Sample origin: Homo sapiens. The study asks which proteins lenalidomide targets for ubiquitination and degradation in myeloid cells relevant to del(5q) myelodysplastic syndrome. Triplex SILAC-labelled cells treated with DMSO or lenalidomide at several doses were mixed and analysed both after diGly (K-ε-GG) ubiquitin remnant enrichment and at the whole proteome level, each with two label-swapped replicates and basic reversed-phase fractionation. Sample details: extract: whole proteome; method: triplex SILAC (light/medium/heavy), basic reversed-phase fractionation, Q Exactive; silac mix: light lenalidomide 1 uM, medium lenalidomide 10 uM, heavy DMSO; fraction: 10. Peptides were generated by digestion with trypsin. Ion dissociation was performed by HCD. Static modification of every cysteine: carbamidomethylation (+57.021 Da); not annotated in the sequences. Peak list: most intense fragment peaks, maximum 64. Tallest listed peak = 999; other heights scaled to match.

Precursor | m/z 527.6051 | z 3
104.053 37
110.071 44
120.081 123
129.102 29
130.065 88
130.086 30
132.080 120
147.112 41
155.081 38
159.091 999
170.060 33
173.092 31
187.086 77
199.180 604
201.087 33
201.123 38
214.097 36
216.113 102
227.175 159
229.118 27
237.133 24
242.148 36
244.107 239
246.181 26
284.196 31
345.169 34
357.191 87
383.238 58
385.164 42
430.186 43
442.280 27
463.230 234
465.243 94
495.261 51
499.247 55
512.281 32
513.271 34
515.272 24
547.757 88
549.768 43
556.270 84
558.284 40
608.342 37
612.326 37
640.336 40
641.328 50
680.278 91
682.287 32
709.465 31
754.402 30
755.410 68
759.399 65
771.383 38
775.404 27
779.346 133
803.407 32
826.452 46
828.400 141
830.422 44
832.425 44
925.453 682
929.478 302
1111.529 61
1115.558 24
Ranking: {"LLGWWPGMQEHVK": "very strong"}
Formula: C75H109N19O17S; Share of listed intensity explained: 66%; From protein: Protein NYNRIN (NYNRIN, Q9P2P1); Protein positions: 1568-1580; Neutral mass: 1579.793 Da; Order not fixed by the main ion series: none
Fragment annotation: 159.091 (imm(W)) | 925.453 (y8) | 199.180 (a2) | 244.107 (int. GW) | 463.230 (y8²⁺) | 227.175 (b2) | 828.400 (y7) | 216.113 (int. GW-CO) | 680.278 (int. PGMQEH) | 547.757 (y9-NH3²⁺) | 357.191 (int. LGW) | 556.270 (y9²⁺) | 1111.529 (y9) | 383.238 (y3) | 110.071 (imm(H)) | 430.186 (int. GWW) | 147.112 (y1) | 640.336 (y5) | 155.081 (int. PG) | 771.383 (y6) | 104.053 (imm(M)) | 512.281 (y4) | 284.196 (b3) | 130.086 (y1-NH3) | 129.102 (y1-H2O) | 246.181 (y2) | 237.133 (int. HV)